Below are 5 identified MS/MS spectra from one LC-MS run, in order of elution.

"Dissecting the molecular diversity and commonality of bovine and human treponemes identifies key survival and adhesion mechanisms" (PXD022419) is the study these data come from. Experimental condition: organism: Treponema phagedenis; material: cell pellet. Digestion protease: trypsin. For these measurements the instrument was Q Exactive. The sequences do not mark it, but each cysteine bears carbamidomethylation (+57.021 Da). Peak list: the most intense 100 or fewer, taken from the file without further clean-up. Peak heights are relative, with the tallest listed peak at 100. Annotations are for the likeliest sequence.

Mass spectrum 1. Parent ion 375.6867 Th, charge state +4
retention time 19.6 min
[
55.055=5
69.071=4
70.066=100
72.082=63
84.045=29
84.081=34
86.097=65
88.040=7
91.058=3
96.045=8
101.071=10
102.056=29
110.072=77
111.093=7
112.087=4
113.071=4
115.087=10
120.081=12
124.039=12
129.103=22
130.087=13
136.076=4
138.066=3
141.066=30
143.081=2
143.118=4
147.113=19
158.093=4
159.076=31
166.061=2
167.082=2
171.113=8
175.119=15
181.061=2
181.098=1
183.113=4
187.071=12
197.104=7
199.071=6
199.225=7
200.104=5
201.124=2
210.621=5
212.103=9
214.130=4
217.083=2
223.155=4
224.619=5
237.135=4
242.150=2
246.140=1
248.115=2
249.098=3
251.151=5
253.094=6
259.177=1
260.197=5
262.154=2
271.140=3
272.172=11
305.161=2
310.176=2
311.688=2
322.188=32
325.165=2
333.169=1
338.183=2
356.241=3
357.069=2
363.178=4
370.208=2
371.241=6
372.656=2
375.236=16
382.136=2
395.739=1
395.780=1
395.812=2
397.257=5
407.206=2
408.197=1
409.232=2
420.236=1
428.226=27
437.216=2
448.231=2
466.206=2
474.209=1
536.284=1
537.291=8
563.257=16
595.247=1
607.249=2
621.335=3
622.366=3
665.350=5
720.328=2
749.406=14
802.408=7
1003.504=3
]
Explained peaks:
70.066 P immonium
72.082 V immonium
84.045 E-H2O immonium
84.081 K-NH3 immonium
86.097 L/I immonium
88.040 D immonium
101.071 Q immonium
102.056 E immonium
110.072 H immonium
129.103 y1-H2O
130.087 y1-NH3
147.113 y1
159.076 a2
187.071 b2
212.103 internal-PN
223.155 internal-HI-CO
237.135 internal-VH
251.151 internal-HI
253.094 internal-HD
260.197 y2
311.688 y5++
363.178 internal-PQH
382.136 internal-HDE
397.257 y3
448.231 internal-PNVH
466.206 internal-NVHD
563.257 internal-PNVHD
622.366 y5
1003.504 y8
Best hit: GEPNVHDEPQHIK, confident
Precursor neutral mass: 1498.718 Da

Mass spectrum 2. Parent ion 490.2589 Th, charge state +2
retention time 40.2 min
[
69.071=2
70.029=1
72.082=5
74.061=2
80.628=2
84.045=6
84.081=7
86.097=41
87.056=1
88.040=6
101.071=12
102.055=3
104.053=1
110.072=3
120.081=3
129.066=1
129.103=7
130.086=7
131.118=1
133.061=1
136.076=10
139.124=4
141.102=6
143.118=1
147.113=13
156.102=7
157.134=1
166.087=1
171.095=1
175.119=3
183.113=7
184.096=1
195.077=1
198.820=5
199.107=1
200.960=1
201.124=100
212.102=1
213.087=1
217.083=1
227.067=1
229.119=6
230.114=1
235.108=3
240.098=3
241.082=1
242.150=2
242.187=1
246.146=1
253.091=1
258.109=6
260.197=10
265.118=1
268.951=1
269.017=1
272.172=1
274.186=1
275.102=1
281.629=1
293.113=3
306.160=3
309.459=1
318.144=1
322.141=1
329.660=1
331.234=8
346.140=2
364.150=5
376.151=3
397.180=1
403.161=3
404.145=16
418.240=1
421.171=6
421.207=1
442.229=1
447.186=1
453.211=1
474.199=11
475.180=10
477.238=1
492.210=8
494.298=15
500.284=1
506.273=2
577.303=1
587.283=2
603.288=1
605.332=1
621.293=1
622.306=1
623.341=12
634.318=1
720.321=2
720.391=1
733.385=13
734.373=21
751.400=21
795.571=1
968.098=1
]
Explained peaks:
84.045 E-H2O immonium
84.081 K-NH3 immonium
86.097 L/I immonium
88.040 a1
101.071 Q immonium
102.055 E immonium
129.103 y1-H2O
130.086 y1-NH3
136.076 Y immonium
147.113 y1
201.124 a2
229.119 b2
230.114 internal-QE-CO
235.108 internal-YA
240.098 internal-QE-H2O
242.150 internal-IQ
242.187 y2-H2O
258.109 internal-QE
260.197 y2
265.118 internal-EY-CO
275.102 internal-EY-H2O
293.113 internal-EY
331.234 y3
346.140 internal-EYA-H2O
364.150 internal-EYA
403.161 internal-QEY-H2O
421.171 internal-QEY
477.238 internal-EYAI
492.210 internal-QEYA
494.298 y4
605.332 y5-H2O
623.341 y5
720.321 b6
733.385 y6-H2O
734.373 y6-NH3
751.400 y6
Best hit: DIQEYAIK, confident
Precursor neutral mass: 978.503 Da

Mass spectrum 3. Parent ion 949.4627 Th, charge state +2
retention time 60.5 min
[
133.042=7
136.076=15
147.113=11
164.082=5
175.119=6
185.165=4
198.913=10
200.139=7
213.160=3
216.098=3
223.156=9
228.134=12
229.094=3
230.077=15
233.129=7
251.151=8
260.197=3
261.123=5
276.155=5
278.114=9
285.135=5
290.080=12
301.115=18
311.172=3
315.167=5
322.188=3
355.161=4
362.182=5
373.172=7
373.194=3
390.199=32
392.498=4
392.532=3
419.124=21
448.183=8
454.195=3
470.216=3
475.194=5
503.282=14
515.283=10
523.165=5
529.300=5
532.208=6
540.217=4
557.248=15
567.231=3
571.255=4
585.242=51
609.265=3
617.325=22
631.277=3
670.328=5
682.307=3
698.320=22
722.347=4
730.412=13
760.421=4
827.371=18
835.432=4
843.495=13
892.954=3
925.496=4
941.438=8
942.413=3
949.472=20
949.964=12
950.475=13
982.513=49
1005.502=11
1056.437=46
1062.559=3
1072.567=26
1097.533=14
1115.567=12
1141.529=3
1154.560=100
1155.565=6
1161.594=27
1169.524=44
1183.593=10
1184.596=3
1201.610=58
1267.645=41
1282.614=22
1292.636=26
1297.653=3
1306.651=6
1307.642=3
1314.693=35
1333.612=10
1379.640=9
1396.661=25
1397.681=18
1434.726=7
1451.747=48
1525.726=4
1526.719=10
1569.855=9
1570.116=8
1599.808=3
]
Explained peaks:
133.042 C(cam) immonium
136.076 Y immonium
175.119 y1
185.165 a2
213.160 b2
230.077 internal-GDG
322.188 y2
373.194 b3
419.124 internal-CEE
532.208 internal-CEEI
631.277 b5
925.496 y7
982.513 y8
1097.533 y9
1154.560 y10
1155.565 y10 iso1
1267.645 y11
1525.726 y13
Best hit: LVCEEIGDGNINYVFR, confident
Precursor neutral mass: 1896.911 Da
Likely interfering peptide: YNNTLMGVNMSGENLLK/2 at m/z 949.46, with y1 147.113, y2 260.197, b2 278.114, y7 760.421, y9 1005.502, y11 1161.594, y12 1292.636

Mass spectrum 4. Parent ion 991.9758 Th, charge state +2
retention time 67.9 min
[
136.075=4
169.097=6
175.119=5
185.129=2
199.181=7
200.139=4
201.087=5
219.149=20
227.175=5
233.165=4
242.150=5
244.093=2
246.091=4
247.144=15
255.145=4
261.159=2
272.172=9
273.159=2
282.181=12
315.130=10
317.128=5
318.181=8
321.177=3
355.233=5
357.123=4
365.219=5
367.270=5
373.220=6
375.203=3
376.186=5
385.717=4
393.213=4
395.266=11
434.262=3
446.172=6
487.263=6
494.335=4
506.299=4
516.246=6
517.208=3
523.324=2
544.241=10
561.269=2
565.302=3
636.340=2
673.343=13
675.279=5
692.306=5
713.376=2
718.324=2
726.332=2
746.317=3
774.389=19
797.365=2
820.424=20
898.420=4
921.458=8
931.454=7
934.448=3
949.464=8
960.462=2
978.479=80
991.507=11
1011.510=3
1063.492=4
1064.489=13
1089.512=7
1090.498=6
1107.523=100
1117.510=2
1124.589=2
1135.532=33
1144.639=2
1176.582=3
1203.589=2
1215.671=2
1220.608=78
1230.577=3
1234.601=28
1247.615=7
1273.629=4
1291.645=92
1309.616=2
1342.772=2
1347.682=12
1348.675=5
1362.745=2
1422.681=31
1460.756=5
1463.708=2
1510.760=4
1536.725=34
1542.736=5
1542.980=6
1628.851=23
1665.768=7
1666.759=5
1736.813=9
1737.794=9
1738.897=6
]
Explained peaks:
175.119 y1
185.129 internal-AI
201.087 internal-AE
219.149 a2
244.093 internal-EN
246.091 internal-NM
247.144 b2
255.145 y2-NH3
272.172 y2
315.130 internal-AEN
317.128 internal-NMA
318.181 b3
373.220 y3
446.172 internal-AENM
487.263 y4
544.241 b5-NH3
561.269 b5
673.343 y5
675.279 b6-NH3
692.306 b6
746.317 b7-NH3
774.389 y6
921.458 y7
960.462 y8-H2O
978.479 y8
1089.512 y9-H2O
1090.498 y9-NH3
1107.523 y9
1203.589 y10-NH3
1220.608 y10
1273.629 y11-H2O
1291.645 y11
1422.681 y12
1536.725 y13
1665.768 y14
1666.759 y14 iso1
1736.813 y15
Best hit: FVAENMAIEGFTWNTPR, confident
Precursor neutral mass: 1981.937 Da

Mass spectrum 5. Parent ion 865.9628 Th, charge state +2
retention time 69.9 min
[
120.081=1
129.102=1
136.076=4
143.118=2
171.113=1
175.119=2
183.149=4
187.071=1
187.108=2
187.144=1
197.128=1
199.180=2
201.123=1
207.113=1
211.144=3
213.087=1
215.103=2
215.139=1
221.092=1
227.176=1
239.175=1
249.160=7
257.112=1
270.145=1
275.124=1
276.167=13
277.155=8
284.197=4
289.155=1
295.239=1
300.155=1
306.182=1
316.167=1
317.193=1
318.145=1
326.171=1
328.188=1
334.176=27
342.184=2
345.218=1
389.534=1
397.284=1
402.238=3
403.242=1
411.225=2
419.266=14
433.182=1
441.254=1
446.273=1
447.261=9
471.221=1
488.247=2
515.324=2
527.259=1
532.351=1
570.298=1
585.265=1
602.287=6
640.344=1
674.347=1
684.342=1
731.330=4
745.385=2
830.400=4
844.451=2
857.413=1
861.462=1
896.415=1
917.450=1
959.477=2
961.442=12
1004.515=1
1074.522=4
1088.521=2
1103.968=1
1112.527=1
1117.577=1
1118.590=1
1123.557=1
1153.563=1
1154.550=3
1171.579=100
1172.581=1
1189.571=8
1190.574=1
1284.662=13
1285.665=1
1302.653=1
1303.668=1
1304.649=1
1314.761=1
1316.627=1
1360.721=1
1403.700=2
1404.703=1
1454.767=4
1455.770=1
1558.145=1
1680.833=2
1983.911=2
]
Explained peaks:
136.076 Y immonium
143.118 internal-GI-CO
171.113 internal-GI
175.119 y1
183.149 internal-IP-CO
199.180 internal-II-CO
211.144 internal-IP
213.087 internal-PD
221.092 internal-YG
227.176 internal-II
249.160 a2
276.167 y2
277.155 b2
284.197 internal-GII
306.182 a3
316.167 b3-H2O
334.176 b3
342.184 internal-PIM
419.266 a4
441.254 internal-PIMV
447.261 b4
471.221 y4-NH3
488.247 y4
570.298 internal-PIMVE
585.265 y5-NH3
602.287 y5
684.342 internal-PIMVEN
731.330 y6
830.400 y7
961.442 y8
1074.522 y9
1153.563 y10-H2O
1154.550 y10-NH3
1171.579 y10
1172.581 y10 iso1
1284.662 y11
1285.665 y11 iso1
1454.767 y13
1455.770 y13 iso1
Best hit: LYGIIPIMVENPDTR, confident
Precursor neutral mass: 1729.911 Da